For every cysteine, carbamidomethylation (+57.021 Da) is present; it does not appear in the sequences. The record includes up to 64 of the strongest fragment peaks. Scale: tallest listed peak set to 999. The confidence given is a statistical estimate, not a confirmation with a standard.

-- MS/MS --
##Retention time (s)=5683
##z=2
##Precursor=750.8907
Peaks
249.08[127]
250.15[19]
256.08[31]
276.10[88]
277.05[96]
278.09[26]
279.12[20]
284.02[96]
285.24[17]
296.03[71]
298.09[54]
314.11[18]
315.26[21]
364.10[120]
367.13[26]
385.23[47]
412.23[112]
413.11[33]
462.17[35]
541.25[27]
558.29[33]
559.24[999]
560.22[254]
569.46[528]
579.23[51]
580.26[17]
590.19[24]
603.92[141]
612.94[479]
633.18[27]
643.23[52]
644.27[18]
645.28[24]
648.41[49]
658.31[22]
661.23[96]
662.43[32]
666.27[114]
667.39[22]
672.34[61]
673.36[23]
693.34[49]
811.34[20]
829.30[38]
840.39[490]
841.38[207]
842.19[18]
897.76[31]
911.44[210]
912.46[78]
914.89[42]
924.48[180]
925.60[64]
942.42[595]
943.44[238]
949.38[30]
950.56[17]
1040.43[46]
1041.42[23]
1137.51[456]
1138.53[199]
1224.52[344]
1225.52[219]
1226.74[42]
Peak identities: y2 at 276.10, y3 at 462.17, y4 at 559.24, y5 at 672.34, y7 at 840.39, y8 at 911.44, y9 at 1040.43, y10 at 1137.51, y10^2 at 569.46, y11 at 1224.52, y11^2 at 612.94, b2 at 277.05, b3 at 364.10, b5 at 590.19, b6 at 661.23, b8 at 829.30, b9 at 942.42, y4-18 at 541.25, y11-18^2 at 603.92, b6-18 at 643.23, b8-18 at 811.34, b9-18 at 924.48, a2 at 249.08, y4 M+1 at 560.22, b6-18 M+1 at 644.27, y5 M+1 at 673.36, y7 M+1 at 841.38, y8 M+1 at 912.46, b9-18 M+1 at 925.60, b9 M+1 at 943.44, y9 M+1 at 1041.42, y10 M+1 at 1138.53
Potential peptides:
1. YLSPEAPALPWKE - 0.99
Modifications: none
Intensity explained: 82%
Bonds covered: 9 of 12
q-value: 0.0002
Source protein: Saccharopine dehydrogenase [NADP(+), L-glutamate-forming] (lys9, O59711)
Organism: Schizosaccharomyces pombe

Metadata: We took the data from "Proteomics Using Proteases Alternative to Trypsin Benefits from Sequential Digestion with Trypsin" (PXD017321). The sample comes from Schizosaccharomyces pombe OY26. Fragmentation by CID; spectra measured on LTQ Orbitrap Elite. Fragment masses are of low resolution, good to about 0.5 m/z.